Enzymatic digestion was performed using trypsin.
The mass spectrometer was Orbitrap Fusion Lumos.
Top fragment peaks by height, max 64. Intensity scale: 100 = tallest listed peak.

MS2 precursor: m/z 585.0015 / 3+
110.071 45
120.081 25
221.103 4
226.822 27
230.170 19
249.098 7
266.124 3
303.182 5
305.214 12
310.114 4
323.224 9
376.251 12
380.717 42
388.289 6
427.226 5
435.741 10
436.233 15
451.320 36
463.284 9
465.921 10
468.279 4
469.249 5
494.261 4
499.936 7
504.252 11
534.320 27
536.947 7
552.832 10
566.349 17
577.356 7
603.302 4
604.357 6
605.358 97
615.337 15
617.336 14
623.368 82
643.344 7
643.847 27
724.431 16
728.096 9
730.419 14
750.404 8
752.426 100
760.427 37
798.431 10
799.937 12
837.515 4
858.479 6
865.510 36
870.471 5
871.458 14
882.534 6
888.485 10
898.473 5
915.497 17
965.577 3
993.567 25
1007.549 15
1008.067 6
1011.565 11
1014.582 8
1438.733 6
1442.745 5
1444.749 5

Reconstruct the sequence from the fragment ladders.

The precursor at m/z 585.0015 with charge 3+ has a neutral mass of 1751.983 Da.

Reading from the C-terminal end, the y series starts at water plus a proton (19.018):
y1 451.320: +432.302 = K(+304.21)
y2 566.349: +115.029 = D
y3 623.368: +57.019 = G
y4 760.427: +137.059 = H
y5 888.485: +128.058 = Q
Last y -> MH+ (whole peptide): 864.50 = residues not identified by this step

b ions: N-terminus first, starting mass one proton (1.007):
b1 376.251: +375.244 = A with the terminal +304.21
b2 463.284: +87.033 = S
b3 534.320: +71.036 = A
b4 605.358: +71.038 = A
b5 752.426: +147.068 = F
b6 865.510: +113.084 = L/I
b7 993.567: +128.057 = Q

This spectrum was matched to [TMTpro]-ASAAFIQHGDK[TMTpro], which has a computed mass of 1751.982 Da. The steps do not tell L from I, so the letters chosen there are not shown by the ladders.

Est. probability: 99%
What each peak is: 451.320 y1, 566.349 y2, 623.368 y3, 760.427 y4, 380.717 y4++, 888.485 y5, 376.251 b1, 463.284 b2, 534.320 b3, 605.358 b4, 752.426 b5, 865.510 b6, 993.567 b7, 303.182 y3-H2O++, 870.471 y5-H2O, 871.458 y5-NH3, 435.741 y5-H2O++, 436.233 y5-NH3++, 724.431 a5, 837.515 a6, 965.577 a7, 266.124 internal-QH, 310.114 internal-HGD, 110.071 imm(H), 120.081 imm(F), 305.214 tag ion